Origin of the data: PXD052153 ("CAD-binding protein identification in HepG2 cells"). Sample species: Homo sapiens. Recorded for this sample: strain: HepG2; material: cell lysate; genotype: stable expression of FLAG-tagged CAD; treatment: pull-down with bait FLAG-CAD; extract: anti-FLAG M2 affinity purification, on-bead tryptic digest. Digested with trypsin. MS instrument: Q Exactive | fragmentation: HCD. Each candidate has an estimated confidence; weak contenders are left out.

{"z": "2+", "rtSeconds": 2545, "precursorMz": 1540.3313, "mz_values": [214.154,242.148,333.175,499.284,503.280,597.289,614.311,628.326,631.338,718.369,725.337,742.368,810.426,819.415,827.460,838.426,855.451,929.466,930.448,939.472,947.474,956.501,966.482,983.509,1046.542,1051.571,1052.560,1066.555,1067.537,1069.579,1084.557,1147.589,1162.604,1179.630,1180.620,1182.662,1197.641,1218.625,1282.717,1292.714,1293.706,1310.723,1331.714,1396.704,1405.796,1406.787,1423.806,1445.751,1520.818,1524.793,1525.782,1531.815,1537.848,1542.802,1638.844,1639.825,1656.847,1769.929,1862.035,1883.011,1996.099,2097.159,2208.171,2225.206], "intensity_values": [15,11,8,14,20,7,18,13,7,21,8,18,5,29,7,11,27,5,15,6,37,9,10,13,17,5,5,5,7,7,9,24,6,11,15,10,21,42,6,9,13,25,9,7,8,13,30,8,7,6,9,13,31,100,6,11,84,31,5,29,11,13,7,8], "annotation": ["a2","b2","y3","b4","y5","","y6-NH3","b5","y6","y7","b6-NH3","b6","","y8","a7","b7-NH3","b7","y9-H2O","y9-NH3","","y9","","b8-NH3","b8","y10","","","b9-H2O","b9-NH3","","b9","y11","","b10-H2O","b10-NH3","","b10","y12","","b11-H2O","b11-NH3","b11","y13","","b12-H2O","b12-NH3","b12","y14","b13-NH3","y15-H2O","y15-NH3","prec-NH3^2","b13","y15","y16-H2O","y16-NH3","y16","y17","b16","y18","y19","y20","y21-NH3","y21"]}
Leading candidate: [+57.0215]-ALKEENIQTLLINPNIATVQTSQGLADK
Conf.: 75%